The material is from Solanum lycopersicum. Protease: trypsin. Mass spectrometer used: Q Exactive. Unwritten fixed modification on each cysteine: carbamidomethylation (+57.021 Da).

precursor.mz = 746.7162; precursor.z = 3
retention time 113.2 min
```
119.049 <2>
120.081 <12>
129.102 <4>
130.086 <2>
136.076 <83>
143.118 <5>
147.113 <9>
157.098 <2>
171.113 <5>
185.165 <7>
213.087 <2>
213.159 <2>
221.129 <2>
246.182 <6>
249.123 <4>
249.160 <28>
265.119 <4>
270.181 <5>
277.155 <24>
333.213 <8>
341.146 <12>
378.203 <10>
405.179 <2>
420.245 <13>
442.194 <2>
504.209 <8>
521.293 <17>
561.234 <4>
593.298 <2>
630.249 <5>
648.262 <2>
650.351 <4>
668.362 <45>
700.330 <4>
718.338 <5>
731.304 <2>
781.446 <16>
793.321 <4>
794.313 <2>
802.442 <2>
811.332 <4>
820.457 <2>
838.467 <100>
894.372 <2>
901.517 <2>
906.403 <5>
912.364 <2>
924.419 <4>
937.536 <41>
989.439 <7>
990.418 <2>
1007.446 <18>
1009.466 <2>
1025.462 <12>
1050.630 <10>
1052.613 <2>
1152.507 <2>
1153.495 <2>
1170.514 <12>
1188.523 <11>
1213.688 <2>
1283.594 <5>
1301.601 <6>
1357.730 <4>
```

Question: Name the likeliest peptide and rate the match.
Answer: LYTPDQYGSYLVGIFTSSVK
Posterior probability: 99%

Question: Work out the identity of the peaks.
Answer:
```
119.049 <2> [?]
120.081 <12> [imm. F]
129.102 <4> [y1-H2O]
130.086 <2> [y1-NH3]
136.076 <83> [imm. Y]
143.118 <5> [internal-GI-CO]
147.113 <9> [y1]
157.098 <2> [internal-VG]
171.113 <5> [internal-GI]
185.165 <7> [internal-LV-CO]
213.087 <2> [internal-PD]
213.159 <2> [internal-LV]
221.129 <2> [internal-FT-CO]
246.182 <6> [y2]
249.123 <4> [internal-FT]
249.160 <28> [a2]
265.119 <4> [internal-YT]
270.181 <5> [internal-LVG]
277.155 <24> [b2]
333.213 <8> [y3]
341.146 <12> [internal-PDQ]
378.203 <10> [b3]
405.179 <2> [?]
420.245 <13> [y4]
442.194 <2> [internal-TPDQ]
504.209 <8> [internal-PDQY]
521.293 <17> [y5]
561.234 <4> [internal-PDQYG]
593.298 <2> [?]
630.249 <5> [?]
648.262 <2> [internal-PDQYGS]
650.351 <4> [y6-H2O]
668.362 <45> [y6]
700.330 <4> [b6-H2O]
718.338 <5> [b6]
731.304 <2> [?]
781.446 <16> [y7]
793.321 <4> [?]
794.313 <2> [?]
802.442 <2> [?]
811.332 <4> [?]
820.457 <2> [y8-H2O]
838.467 <100> [y8]
894.372 <2> [?]
901.517 <2> [?]
906.403 <5> [?]
912.364 <2> [?]
924.419 <4> [?]
937.536 <41> [y9]
989.439 <7> [?]
990.418 <2> [?]
1007.446 <18> [b9-H2O]
1009.466 <2> [?]
1025.462 <12> [b9]
1050.630 <10> [y10]
1052.613 <2> [?]
1152.507 <2> [?]
1153.495 <2> [?]
1170.514 <12> [b10-H2O]
1188.523 <11> [b10]
1213.688 <2> [y11]
1283.594 <5> [b11-H2O]
1301.601 <6> [b11]
1357.730 <4> [y13]
```

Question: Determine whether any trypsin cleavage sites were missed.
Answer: No site was missed.

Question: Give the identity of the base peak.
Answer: At m/z 838.467: y8, corresponding to the last 8 residues (GIFTSSVK), charge 1+.

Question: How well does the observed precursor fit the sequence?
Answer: The theoretical value, m/z 746.7158, yields a relative error of +0.5 ppm.